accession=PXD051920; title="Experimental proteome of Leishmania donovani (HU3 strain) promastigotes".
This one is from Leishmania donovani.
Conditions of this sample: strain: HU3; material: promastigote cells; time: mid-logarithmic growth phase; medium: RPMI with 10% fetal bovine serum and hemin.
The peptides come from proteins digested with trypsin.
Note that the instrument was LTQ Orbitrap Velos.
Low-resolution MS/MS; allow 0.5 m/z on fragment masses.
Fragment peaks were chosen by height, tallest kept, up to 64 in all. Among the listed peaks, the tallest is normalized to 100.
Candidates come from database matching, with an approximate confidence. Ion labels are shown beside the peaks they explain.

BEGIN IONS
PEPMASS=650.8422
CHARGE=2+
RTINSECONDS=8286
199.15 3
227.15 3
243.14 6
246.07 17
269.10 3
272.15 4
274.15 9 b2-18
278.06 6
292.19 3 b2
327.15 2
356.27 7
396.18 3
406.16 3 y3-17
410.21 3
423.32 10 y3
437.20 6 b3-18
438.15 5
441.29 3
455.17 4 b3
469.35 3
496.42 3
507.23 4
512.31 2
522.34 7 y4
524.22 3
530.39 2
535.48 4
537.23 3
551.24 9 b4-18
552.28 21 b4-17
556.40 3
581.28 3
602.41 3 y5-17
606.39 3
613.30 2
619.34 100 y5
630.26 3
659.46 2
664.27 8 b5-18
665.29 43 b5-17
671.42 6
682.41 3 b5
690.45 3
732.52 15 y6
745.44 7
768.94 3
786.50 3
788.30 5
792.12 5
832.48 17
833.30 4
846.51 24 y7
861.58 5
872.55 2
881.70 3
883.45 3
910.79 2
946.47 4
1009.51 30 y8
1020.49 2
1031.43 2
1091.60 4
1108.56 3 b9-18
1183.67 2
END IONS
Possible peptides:
- QYYNLPVTFR (confidence 99%)
PTMs: none | Molecular formula: C62H89N15O16 | Calculated monoisotopic mass: 1299.6612 Da | Bond coverage: 6 of 9 | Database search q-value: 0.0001 | Protein match: JAB1/Mov34/MPN/PAD-1 ubiquitin protease family protein (CGC20_2185, A0A3Q8IFA3) | Position in protein: 203-212 | Protein's organism: Leishmania donovani | Measured neutral mass: 1299.670 Da | Residues whose order the peaks leave open: Q1-Y2, T8-R10